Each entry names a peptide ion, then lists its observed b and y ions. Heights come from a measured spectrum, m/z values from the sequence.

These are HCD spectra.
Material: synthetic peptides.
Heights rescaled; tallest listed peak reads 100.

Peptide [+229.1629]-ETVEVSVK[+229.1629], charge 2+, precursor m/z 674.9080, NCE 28
<pre>
359.2128 | 90 (b1)
376.2757 | 100 (y1)
460.2605 | 42 (b2)
475.3441 | 24 (y2)
559.3289 | 48 (b3)
562.3762 | 72 (y3)
661.4446 | 56 (y4)
688.3715 | 64 (b4)
787.4399 | 38 (b5)
790.4872 | 37 (y5)
874.4719 | 17 (b6)
889.5556 | 16 (y6)
973.5403 | 15 (b7)
990.6033 | 33 (y7)
</pre>

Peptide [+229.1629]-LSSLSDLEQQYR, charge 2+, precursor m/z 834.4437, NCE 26
<pre>
175.1190 | 29 (y1)
338.1823 | 6 (y2)
343.2543 | 60 (b1)
430.2863 | 21 (b2)
466.2408 | 6 (y3)
517.3184 | 14 (b3)
594.2994 | 39 (y4)
630.4024 | 19 (b4)
717.4344 | 11 (b5)
723.3420 | 9 (y5)
832.4614 | 100 (b6)
836.4261 | 93 (y6)
945.5454 | 16 (b7)
951.4531 | 11 (y7)
1038.4851 | 18 (y8)
1074.5880 | 42 (b8)
1151.5691 | 9 (y9)
1202.6466 | 12 (b9)
1238.6012 | 16 (y10)
1325.6332 | 53 (y11)
1330.7052 | 15 (b10)
</pre>

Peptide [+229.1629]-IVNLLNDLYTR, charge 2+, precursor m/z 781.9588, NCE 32
<pre>
175.1190 | 26 (y1)
276.1666 | 4 (y2)
343.2543 | 64 (b1)
439.2299 | 5 (y3)
442.3227 | 32 (b2)
552.3140 | 100 (y4)
556.3656 | 23 (b3)
667.3409 | 5 (y5)
669.4497 | 29 (b4)
894.4680 | 18 (y7)
896.5767 | 7 (b6)
1007.5520 | 9 (y8)
1011.6036 | 80 (b7)
1121.5950 | 32 (y9)
1124.6876 | 19 (b8)
1220.6633 | 64 (y10)
1287.7510 | 10 (b9)
1388.7987 | 8 (b10)
</pre>

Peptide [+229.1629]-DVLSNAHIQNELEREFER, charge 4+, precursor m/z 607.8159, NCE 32
<pre>
175.1190 | 14 (y1)
345.1971 | 5 (b1)
368.6905 | 6 (y5^2)
444.2656 | 16 (b2)
451.2299 | 4 (y3)
483.7639 | 38 (b7^2)
489.7538 | 13 (y7^2)
533.9340 | 38 (y12^3)
540.3060 | 8 (b8^2)
557.3496 | 13 (b3)
557.6130 | 12 (y13^3)
595.6273 | 3 (y14^3)
611.2966 | 12 (y9^2)
644.3817 | 11 (b4)
660.0112 | 3 (b15^3)
661.3568 | 5 (b10^2)
675.3259 | 60 (y10^2)
709.0341 | 4 (b16^3)
725.8781 | 13 (b11^2)
731.8679 | 100 (y11^2)
752.0482 | 11 (b17^3)
758.4246 | 29 (b5)
800.3973 | 46 (y12^2)
829.4617 | 41 (b6)
835.9159 | 10 (y13^2)
892.9374 | 5 (y14^2)
936.4534 | 7 (y15^2)
966.5206 | 3 (b7)
</pre>

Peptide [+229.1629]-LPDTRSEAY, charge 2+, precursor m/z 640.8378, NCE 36
<pre>
182.0812 | 7 (y1)
253.1183 | 4 (y2)
343.2543 | 35 (b1)
406.7450 | 4 (b5^2)
440.3070 | 1 (b2)
450.2610 | 1 (b6^2)
514.7823 | 8 (b7^2)
550.3009 | 4 (b8^2)
555.3340 | 58 (b3)
625.2940 | 2 (y5)
656.3817 | 4 (b4)
726.3417 | 100 (y6)
841.3687 | 3 (y7)
938.4214 | 38 (y8)
</pre>

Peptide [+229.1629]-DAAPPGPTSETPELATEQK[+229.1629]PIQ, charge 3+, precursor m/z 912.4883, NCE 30
<pre>
147.0764 | 20 (y1)
260.1605 | 6 (y2)
345.1971 | 8 (b1)
357.2133 | 53 (y3)
416.2343 | 8 (b2)
487.2714 | 100 (b3)
584.3242 | 15 (b4)
714.4711 | 26 (y4)
738.3984 | 33 (b6)
741.9219 | 19 (y11^2)
842.5297 | 27 (y5)
936.4988 | 17 (b8)
971.5723 | 17 (y6)
1072.6200 | 25 (y7)
1143.6571 | 19 (y8)
1152.5735 | 14 (b10)
1190.1259 | 63 (b19^2)
1253.6211 | 37 (b11)
1256.7412 | 5 (y9)
1482.8365 | 19 (y11)
</pre>

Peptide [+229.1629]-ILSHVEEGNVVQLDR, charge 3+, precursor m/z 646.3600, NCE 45
<pre>
175.1190 | 38 (y1)
290.1459 | 4 (y2)
340.7183 | 23 (b4^2)
343.2543 | 41 (b1)
390.2525 | 4 (b5^2)
403.2299 | 5 (y3)
454.7738 | 6 (b6^2)
456.3383 | 52 (b2)
519.2951 | 3 (b7^2)
531.2885 | 6 (y4)
543.3704 | 100 (b3)
547.8058 | 2 (b8^2)
604.8273 | 2 (b9^2)
630.3569 | 10 (y5)
680.4293 | 19 (b4)
729.4254 | 4 (y6)
779.4977 | 3 (b5)
843.4683 | 2 (y7)
900.4897 | 9 (y8)
908.5403 | 1 (b6)
1029.5323 | 5 (y9)
1158.5750 | 6 (y10)
1257.6433 | 1 (y11)
</pre>

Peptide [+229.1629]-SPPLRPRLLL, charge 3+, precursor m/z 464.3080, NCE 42
<pre>
132.1019 | 14 (y1)
245.1860 | 5 (y2)
317.2022 | 100 (b1)
390.7501 | 15 (b5^2)
414.2550 | 10 (b2)
439.2765 | 2 (b6^2)
489.3346 | 4 (y8^2)
514.3712 | 2 (y4)
517.3270 | 2 (b7^2)
537.8610 | 14 (y9^2)
611.4239 | 24 (y5)
624.3918 | 6 (b4)
977.6619 | 1 (y8)
</pre>

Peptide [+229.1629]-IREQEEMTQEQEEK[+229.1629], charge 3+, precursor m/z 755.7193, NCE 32
<pre>
250.1813 | 4 (b2^2)
314.7026 | 7 (b3^2)
343.2543 | 4 (b1)
376.2757 | 54 (y1)
378.7319 | 4 (b4^2)
381.7134 | 4 (y4^2)
443.2532 | 17 (b5^2)
499.3554 | 2 (b2)
505.3183 | 67 (y2)
507.7745 | 50 (b6^2)
510.2640 | 2 (y6^2)
560.7878 | 4 (y7^2)
573.2947 | 35 (b7^2)
623.8186 | 46 (b8^2)
628.3979 | 2 (b3)
634.3609 | 78 (y3)
687.8479 | 74 (b9^2)
752.3692 | 100 (b10^2)
762.4195 | 65 (y4)
816.3984 | 52 (b11^2)
880.9197 | 35 (b12^2)
885.4991 | 4 (b5)
891.4621 | 54 (y5)
945.4410 | 17 (b13^2)
961.9518 | 4 (y13^2)
1014.5417 | 15 (b6)
1019.5207 | 17 (y6)
1120.5684 | 11 (y7)
1145.5823 | 13 (b7)
1246.6299 | 11 (b8)
1251.6089 | 7 (y8)
1374.6885 | 7 (b9)
1380.6514 | 2 (y9)
1503.7311 | 9 (b10)
</pre>

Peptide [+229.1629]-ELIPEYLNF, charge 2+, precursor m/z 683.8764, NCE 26
<pre>
166.0863 | 4 (y1)
280.1292 | 24 (y2)
359.2128 | 1 (b1)
393.2133 | 4 (y3)
472.2969 | 9 (b2)
556.2766 | 2 (y4)
585.3809 | 95 (b3)
782.3719 | 10 (y6)
811.4763 | 88 (b5)
974.5396 | 100 (b6)
1087.6237 | 58 (b7)
1201.6666 | 4 (b8)
</pre>

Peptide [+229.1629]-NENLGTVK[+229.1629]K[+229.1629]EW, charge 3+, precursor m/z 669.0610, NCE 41
<pre>
205.0972 | 4 (y1)
344.2131 | 61 (b1)
473.2557 | 71 (b2)
524.8314 | 14 (y4^2)
574.3656 | 10 (y5^2)
587.2986 | 100 (b3)
624.8895 | 13 (y6^2)
653.4002 | 29 (y7^2)
657.8927 | 24 (b8^2)
691.3976 | 53 (y3)
700.3827 | 42 (b4)
709.9422 | 21 (y8^2)
757.4042 | 37 (b5)
766.9637 | 27 (y9^2)
831.4850 | 56 (y10^2)
858.4518 | 55 (b6)
957.5203 | 34 (b7)
1048.6555 | 21 (y4)
1248.7716 | 7 (y6)
1305.7931 | 23 (y7)
1418.8772 | 6 (y8)
</pre>